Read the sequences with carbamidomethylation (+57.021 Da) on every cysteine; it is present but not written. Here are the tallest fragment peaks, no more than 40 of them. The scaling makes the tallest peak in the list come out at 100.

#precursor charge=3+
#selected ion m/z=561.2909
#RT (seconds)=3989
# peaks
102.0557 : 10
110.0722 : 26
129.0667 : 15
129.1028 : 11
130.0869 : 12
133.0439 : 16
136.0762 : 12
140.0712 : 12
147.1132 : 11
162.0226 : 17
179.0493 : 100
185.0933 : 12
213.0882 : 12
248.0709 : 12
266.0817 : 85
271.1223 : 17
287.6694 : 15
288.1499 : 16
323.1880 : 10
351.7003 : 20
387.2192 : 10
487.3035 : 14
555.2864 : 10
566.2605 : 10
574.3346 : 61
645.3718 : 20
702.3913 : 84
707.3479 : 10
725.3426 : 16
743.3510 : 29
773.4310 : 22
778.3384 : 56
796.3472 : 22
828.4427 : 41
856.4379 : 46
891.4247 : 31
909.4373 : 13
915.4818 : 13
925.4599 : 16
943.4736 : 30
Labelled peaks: 147.11 is y1 +K, 487.30 is y4 +SRP, 574.33 is y5 +S, 287.67 is y5++, 645.37 is y6 +A, 323.19 is y6++, 702.39 is y7 +G, 351.70 is y7++, 773.43 is y8 +A, 387.22 is y8++, 796.35 is b7, 909.44 is b8 +L, 129.10 is y1-H2O, 130.09 is y1-NH3, 213.09 is b2-H2O, 778.34 is b7-H2O, 891.42 is b8-H2O, 102.06 is a1, 555.29 is parent-H2O+++, 129.07 is internal-AG, 110.07 is immonium H
Call: ETAEHLDLAGASSRPK [90%]
Modified residues: none; Molecular formula: C70H116N22O26; Calculated monoisotopic mass: 1680.8431 Da; Error: +4.6 ppm; Cleavages seen: 7 of 15; Stretches of unproven order: E1-D7, S13-P15

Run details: The material is from Homo sapiens. Experimental condition: material: cell line; strain: A2780. Enzyme used for proteolysis: trypsin. Precursors were fragmented using HCD.